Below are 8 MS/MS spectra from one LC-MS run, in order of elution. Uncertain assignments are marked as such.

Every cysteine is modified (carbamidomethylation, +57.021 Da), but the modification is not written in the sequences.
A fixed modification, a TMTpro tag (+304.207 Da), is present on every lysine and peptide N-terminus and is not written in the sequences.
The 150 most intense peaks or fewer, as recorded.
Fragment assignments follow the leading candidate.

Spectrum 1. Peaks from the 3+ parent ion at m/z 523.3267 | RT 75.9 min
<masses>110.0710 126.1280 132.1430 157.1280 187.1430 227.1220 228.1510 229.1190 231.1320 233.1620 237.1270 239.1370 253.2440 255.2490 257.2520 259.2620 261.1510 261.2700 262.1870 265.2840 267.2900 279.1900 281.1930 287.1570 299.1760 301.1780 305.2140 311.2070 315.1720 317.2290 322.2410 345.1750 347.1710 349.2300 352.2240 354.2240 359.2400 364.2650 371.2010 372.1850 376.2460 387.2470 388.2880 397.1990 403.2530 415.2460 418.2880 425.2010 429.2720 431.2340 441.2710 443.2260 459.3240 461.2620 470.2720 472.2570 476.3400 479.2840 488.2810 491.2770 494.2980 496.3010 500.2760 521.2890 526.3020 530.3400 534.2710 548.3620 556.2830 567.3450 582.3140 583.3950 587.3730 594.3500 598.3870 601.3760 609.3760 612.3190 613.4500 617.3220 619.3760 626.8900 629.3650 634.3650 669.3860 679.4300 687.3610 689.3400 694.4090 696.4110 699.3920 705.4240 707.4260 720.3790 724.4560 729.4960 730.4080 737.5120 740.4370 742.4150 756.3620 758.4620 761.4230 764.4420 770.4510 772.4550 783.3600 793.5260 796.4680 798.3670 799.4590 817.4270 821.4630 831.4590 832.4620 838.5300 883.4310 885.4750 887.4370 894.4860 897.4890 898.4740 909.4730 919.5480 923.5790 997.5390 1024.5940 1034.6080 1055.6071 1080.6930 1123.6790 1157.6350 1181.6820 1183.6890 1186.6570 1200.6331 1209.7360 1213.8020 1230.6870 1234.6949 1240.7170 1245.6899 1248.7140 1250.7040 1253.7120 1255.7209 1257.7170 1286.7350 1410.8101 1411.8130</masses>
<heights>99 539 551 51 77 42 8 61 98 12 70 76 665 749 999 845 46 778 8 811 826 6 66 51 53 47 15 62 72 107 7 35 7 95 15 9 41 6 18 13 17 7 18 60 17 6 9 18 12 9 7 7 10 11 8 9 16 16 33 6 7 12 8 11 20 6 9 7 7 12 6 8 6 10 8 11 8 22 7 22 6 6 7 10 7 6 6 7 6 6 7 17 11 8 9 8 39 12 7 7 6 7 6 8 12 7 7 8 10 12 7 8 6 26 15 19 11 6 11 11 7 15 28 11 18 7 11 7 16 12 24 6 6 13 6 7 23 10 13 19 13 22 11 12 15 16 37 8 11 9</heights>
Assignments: y3 359.2400 | y4 488.2810 | y5 617.3220 | y6 730.4080 | y7 831.4590 | b1 737.5120 | b4 1080.6930 | b5 1209.7360 | y4-H2O 470.2720 | tag ion 305.2140 | reporter ion 126.1280 | reporter ion 132.1430 | y7 13C 832.4620
Candidate peptides:
1. KTLEEAIR (0.90)
Mass error: -0.5 ppm | Organism: Cricetulus griseus

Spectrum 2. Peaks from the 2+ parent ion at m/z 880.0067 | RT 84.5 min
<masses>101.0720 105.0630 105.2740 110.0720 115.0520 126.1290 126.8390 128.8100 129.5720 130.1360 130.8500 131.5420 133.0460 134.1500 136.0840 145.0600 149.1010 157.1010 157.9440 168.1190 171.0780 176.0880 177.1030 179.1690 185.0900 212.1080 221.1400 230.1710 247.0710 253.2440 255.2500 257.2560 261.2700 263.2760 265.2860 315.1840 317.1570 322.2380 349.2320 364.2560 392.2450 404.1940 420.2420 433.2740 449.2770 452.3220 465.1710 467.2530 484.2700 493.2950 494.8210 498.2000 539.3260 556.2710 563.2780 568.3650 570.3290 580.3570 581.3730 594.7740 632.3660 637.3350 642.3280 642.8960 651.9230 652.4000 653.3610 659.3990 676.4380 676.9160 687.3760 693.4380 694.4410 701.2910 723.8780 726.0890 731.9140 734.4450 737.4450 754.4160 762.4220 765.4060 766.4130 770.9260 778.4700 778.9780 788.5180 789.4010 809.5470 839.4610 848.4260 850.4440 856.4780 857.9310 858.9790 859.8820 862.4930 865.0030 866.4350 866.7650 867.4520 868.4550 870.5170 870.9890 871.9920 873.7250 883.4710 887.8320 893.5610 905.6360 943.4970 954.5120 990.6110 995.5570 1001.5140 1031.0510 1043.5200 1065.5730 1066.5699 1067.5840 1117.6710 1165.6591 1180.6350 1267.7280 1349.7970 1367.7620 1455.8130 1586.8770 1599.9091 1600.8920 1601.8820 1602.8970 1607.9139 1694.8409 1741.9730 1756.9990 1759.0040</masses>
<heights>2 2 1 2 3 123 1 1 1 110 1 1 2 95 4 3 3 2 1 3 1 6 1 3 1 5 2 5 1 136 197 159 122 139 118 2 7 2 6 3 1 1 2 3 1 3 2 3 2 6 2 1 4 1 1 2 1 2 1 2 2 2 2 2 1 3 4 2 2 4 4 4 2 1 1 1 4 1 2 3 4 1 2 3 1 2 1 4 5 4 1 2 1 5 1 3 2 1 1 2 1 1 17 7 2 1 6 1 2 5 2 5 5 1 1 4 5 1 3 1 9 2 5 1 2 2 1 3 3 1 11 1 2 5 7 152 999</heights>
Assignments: y2 580.3570 | y3 693.4380 | y5 893.5610 | y8 1165.6591 | y10 1367.7620 | b1 392.2450 | b2 493.2950 | b5 765.4060 | b8 1066.5699 | y4-H2O 788.5180 | a1 364.2560 | precursor-H2O++ 870.9890 | precursor 1759.0040 | reporter ion 126.1290 | reporter ion 130.1360 | reporter ion 134.1500 | y3 13C 694.4410
Candidate peptides:
1. STTGNTSLLEK (0.60)

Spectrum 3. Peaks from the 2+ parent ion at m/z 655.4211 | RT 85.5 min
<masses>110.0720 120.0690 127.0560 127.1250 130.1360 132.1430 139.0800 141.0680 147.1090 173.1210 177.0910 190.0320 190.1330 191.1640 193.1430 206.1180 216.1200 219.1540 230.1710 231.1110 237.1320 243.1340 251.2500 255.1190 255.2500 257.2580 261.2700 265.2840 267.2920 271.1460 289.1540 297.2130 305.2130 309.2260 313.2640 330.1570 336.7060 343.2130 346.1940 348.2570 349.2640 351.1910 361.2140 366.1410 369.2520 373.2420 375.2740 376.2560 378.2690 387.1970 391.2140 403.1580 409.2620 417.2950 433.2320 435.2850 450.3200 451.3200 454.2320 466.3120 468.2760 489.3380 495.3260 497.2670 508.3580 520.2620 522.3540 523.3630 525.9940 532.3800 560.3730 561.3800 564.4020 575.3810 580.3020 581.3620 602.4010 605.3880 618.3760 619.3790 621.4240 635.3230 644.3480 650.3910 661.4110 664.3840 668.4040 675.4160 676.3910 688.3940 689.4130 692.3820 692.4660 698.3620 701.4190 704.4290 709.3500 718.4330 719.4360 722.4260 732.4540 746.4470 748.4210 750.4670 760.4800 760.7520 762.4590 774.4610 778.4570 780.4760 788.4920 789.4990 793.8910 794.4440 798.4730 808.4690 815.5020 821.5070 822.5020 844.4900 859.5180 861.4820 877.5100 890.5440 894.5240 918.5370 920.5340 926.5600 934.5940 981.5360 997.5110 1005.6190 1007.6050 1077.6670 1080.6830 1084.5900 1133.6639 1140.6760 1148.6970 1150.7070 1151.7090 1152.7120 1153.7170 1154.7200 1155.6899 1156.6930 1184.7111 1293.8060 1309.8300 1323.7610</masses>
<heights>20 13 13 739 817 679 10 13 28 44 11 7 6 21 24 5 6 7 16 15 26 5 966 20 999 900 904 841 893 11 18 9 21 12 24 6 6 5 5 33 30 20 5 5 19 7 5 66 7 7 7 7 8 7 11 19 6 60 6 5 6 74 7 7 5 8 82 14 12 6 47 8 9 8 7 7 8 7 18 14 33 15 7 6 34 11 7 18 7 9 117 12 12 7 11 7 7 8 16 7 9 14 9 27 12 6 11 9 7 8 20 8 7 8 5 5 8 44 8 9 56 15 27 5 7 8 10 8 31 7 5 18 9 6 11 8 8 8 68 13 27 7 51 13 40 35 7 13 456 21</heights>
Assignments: y1 451.3200 | y2 522.3540 | y3 621.4240 | y4 750.4670 | y5 821.5070 | y6 934.5940 | b1 376.2560 | b2 489.3380 | b3 560.3730 | b4 689.4130 | b5 788.4920 | b6 859.5180 | y4-H2O 732.4540 | a1 348.2570 | a3 532.3800 | precursor 1309.8300 | tag ion 305.2130 | reporter ion 127.1250 | reporter ion 130.1360 | reporter ion 132.1430 | b3 13C 561.3800 | b5 13C 789.4990
Candidate peptides:
1. ALAEVAK (0.70)
2. AIAEVAK (0.20)
Leucine and isoleucine cannot be told apart here.

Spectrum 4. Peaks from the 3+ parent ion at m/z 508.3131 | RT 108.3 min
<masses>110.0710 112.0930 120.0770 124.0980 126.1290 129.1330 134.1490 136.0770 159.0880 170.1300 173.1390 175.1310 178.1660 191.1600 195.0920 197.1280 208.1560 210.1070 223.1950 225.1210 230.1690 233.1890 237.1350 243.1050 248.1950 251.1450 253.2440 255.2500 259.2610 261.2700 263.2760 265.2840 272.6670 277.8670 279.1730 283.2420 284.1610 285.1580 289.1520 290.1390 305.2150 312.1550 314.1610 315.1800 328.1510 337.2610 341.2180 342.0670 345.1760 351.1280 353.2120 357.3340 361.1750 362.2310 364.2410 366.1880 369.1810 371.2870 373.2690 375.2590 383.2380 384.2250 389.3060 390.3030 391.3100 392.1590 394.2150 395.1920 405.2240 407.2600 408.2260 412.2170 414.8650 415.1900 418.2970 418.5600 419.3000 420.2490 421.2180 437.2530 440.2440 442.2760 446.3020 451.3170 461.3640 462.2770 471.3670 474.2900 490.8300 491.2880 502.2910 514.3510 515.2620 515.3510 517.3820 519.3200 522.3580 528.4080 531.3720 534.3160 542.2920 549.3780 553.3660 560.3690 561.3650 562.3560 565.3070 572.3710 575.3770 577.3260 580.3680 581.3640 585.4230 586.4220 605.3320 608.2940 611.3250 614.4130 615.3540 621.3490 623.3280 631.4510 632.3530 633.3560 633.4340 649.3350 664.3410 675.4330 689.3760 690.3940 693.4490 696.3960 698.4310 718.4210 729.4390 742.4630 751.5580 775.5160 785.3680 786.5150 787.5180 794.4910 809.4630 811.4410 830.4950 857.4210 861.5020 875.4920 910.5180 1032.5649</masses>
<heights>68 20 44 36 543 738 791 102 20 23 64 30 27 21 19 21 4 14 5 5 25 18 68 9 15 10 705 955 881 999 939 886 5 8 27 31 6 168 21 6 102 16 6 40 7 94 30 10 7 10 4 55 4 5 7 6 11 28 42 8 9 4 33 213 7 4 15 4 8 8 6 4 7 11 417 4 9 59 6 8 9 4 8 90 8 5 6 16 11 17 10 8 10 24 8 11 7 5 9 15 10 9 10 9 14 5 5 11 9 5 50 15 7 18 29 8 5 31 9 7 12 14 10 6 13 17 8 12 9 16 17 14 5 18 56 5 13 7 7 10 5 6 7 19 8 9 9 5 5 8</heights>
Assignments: y1 451.3170 | y2 580.3680 | y3 693.4490 | y4 794.4910 | b1 418.2970 | b2 515.3510 | b3 614.4130 | b4 729.4390 | b5 830.4950 | y2-H2O 562.3560 | y3-H2O 675.4330 | a1 390.3030 | a3 586.4220 | tag ion 305.2150 | reporter ion 126.1290 | reporter ion 129.1330 | reporter ion 134.1490 | a1 13C 391.3100 | b1 13C 419.3000
Candidate peptides:
1. IPVDTLEK (0.90)
Mass error: -5.8 ppm

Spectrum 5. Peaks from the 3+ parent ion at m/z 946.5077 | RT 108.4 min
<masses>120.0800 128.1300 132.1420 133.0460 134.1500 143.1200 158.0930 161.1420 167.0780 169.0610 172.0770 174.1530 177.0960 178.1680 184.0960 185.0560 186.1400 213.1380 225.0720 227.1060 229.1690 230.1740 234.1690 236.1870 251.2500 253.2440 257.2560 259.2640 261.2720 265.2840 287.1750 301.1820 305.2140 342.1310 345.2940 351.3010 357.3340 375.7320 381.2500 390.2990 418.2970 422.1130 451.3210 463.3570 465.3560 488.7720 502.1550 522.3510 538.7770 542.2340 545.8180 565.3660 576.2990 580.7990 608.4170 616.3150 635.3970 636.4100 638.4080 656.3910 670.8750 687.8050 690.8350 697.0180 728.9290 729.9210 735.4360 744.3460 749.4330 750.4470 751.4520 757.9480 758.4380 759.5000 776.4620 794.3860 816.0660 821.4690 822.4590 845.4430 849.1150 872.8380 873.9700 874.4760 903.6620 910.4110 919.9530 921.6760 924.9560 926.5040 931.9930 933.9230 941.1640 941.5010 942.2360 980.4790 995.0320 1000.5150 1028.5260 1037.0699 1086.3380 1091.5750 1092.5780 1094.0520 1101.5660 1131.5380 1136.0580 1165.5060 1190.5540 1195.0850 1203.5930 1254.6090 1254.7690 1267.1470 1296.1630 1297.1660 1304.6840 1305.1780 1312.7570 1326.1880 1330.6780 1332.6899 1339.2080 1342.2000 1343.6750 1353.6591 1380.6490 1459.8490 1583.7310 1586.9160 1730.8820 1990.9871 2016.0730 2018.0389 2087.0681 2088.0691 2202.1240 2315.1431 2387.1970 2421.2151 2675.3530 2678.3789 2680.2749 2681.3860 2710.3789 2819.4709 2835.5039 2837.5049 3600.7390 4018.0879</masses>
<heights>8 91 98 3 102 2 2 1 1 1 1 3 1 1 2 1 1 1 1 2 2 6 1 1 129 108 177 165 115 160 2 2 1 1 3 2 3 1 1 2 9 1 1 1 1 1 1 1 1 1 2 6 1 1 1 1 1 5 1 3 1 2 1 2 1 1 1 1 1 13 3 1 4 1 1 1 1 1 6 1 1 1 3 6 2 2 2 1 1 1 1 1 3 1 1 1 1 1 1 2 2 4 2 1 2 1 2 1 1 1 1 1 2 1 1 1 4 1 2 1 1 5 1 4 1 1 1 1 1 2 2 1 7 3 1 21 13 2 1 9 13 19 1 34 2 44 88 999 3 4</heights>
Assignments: y1 451.3210 | y2 522.3510 | y5 822.4590 | y6 1254.7690 | y7++ 656.3910 | y8++ 729.9210 | y9++ 758.4380 | y10 1586.9160 | y11++ 873.9700 | y13 1990.9871 | y14 2088.0691 | b1 418.2970 | b2 565.3660 | b3 636.4100 | b4 750.4470 | b7 1091.5750 | b12 1583.7310 | b13 2016.0730 | b15 2202.1240 | b15++ 1101.5660 | b17 2387.1970 | y9-H2O++ 749.4330 | b14-NH3++ 1028.5260 | a1 390.2990 | a3 608.4170 | precursor 2837.5049 | immonium F 120.0800 | tag ion 305.2140 | reporter ion 128.1300 | reporter ion 132.1420 | reporter ion 134.1500 | b4 13C 751.4520 | y11++ 13C 874.4760 | b7 13C 1092.5780
Candidate peptides:
1. IFANPEDCAGFGKGENAK (0.60)

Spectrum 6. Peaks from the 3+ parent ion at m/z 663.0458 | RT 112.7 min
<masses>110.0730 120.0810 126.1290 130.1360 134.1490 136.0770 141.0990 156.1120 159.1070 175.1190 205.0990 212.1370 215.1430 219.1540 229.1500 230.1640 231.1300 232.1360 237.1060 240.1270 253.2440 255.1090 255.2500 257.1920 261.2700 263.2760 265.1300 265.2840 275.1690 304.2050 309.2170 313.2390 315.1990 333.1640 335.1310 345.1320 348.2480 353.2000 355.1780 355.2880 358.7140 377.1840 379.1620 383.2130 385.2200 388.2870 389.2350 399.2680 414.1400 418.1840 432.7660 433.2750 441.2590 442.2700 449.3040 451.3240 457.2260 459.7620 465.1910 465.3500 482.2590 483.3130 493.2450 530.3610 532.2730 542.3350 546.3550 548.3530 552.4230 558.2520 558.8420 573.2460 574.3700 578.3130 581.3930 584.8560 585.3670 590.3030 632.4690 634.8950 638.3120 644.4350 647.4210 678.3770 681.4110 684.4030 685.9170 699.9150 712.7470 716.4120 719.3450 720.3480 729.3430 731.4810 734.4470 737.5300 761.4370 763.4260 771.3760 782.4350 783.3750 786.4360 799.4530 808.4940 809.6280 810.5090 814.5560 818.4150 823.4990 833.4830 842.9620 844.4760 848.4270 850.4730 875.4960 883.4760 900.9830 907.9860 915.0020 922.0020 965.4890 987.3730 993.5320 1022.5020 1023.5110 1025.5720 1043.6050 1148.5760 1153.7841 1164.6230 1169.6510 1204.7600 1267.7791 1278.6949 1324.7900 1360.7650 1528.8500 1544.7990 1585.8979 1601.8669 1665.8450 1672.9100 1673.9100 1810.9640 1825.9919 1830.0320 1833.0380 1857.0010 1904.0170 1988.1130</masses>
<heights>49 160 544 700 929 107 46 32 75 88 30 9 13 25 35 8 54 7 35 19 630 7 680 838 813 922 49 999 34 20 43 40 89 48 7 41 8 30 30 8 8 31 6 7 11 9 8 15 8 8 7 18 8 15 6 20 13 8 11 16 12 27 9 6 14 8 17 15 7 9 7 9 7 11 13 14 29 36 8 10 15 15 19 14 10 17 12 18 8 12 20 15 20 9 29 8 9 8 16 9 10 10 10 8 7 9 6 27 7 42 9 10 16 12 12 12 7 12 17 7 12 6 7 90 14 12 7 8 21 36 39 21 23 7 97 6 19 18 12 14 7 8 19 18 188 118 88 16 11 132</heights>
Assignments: y1 175.1190 | y5 590.3030 | y6 719.3450 | y7 818.4150 | y8 965.4890 | y9 1022.5020 | b3++ 483.3130 | b5++ 585.3670 | b6++ 634.8950 | b8 1528.8500 | b9 1585.8979 | b10++ 850.4730 | y3-NH3 385.2200 | immonium F 120.0810 | reporter ion 126.1290 | reporter ion 130.1360 | reporter ion 134.1490 | y6 13C 720.3480 | y9 13C 1023.5110
Candidate peptides:
1. KIDGFVEMGNIR (0.90)
Mass error: -3.1 ppm

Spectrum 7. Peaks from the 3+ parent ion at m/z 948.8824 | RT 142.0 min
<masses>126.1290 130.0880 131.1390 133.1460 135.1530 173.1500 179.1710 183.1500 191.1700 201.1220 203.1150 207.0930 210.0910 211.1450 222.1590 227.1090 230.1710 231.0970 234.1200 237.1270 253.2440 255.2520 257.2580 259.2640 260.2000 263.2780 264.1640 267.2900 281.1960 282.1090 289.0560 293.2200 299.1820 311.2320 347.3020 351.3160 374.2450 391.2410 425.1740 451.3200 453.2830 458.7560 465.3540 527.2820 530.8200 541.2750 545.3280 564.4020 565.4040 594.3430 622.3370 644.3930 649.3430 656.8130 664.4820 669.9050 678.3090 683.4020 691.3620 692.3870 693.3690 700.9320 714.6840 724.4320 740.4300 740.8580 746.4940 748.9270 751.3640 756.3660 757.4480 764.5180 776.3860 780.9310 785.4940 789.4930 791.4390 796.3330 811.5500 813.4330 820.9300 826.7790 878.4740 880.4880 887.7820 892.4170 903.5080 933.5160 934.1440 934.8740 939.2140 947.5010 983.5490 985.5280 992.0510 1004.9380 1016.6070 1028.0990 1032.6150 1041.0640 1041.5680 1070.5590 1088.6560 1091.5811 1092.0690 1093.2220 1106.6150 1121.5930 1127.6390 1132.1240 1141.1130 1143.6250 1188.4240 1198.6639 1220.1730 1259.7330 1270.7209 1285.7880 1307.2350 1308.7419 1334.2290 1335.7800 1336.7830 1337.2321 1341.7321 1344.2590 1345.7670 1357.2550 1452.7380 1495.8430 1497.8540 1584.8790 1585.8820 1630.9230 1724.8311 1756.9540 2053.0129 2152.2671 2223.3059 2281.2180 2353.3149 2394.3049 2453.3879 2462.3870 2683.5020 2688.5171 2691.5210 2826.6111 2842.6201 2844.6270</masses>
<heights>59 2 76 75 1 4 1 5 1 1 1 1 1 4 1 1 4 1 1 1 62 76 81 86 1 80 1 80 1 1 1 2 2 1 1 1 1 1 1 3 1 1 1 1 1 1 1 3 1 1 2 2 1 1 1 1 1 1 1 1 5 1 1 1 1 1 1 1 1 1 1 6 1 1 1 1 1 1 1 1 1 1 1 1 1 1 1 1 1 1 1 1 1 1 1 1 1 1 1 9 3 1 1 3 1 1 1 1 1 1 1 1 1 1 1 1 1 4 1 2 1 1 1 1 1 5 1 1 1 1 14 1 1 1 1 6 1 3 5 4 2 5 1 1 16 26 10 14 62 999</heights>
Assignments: y1 451.3200 | y2 564.4020 | y4 764.5180 | y16++ 1028.0990 | y17 2152.2671 | y18 2223.3059 | y20 2453.3879 | b3 622.3370 | b4 693.3690 | b6 903.5080 | b7 1016.6070 | b9 1285.7880 | b11 1497.8540 | b12 1584.8790 | b14++ 878.4740 | b16++ 983.5490 | b17++ 1041.0640 | b18++ 1091.5811 | b19 2281.2180 | b19++ 1141.1130 | b20 2394.3049 | y4-NH3++ 374.2450 | b10-NH3++ 683.4020 | b11-H2O++ 740.4300 | b19-H2O++ 1132.1240 | a3 594.3430 | precursor 2844.6270 | reporter ion 126.1290 | reporter ion 131.1390 | reporter ion 133.1460 | reporter ion 135.1530 | y2 13C 565.4040 | b17++ 13C 1041.5680 | b12 13C 1585.8820
Candidate peptides:
1. STEAPLIIRPDSGNPLDTVLK (0.60)

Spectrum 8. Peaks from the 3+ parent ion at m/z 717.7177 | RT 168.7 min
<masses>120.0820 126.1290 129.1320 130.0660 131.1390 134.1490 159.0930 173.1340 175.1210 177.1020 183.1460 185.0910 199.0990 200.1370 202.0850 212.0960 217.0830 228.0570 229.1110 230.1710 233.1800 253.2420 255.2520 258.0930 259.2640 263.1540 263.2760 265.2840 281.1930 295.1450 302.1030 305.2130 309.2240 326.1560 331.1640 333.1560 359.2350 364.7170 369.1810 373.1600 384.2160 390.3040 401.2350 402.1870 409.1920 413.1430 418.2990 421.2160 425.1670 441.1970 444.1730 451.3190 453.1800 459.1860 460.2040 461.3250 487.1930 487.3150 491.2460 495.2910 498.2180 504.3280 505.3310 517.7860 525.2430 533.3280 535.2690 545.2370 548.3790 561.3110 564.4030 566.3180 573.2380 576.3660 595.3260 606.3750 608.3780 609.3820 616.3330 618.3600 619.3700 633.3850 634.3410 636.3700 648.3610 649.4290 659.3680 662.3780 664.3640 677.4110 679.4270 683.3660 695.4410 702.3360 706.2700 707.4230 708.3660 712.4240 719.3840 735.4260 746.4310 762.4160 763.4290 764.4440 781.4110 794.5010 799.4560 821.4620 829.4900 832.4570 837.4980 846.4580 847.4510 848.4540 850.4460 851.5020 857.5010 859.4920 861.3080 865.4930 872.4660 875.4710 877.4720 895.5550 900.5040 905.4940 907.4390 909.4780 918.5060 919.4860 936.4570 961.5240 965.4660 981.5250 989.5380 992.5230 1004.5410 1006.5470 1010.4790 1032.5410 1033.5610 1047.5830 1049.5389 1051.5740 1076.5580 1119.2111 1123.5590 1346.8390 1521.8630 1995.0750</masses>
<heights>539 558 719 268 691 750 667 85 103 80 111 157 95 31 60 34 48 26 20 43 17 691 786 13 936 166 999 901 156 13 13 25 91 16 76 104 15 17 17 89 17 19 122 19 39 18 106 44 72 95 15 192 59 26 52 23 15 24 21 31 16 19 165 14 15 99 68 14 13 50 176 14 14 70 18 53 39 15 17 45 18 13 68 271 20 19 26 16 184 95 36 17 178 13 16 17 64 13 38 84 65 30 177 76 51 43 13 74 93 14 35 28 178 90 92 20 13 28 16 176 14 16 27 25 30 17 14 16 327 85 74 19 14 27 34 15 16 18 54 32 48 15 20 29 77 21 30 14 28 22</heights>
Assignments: y1 175.1210 | y4 535.2690 | y5 648.3610 | y8 936.4570 | y9 1049.5389 | b1 418.2990 | b2 533.3280 | b3 664.3640 | b4 763.4290 | b6 989.5380 | a1 390.3040 | a2 505.3310 | a3 636.3700 | tag ion 305.2130 | reporter ion 126.1290 | reporter ion 129.1320 | reporter ion 131.1390 | reporter ion 134.1490
Candidate peptides:
1. IDMVPELLSSNLCSLR (0.90)
Mass error: -4.1 ppm

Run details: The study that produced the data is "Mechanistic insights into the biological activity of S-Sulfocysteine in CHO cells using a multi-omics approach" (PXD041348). The sample is from Cricetulus griseus. Recorded for this sample: run type: fraction series; strain: CHO-K1 GS; material: cells; extract: tryptic peptides, high pH reversed-phase fraction; fraction: fraction 3. Enzyme: trypsin. Mass spectrometer: timsTOF Pro.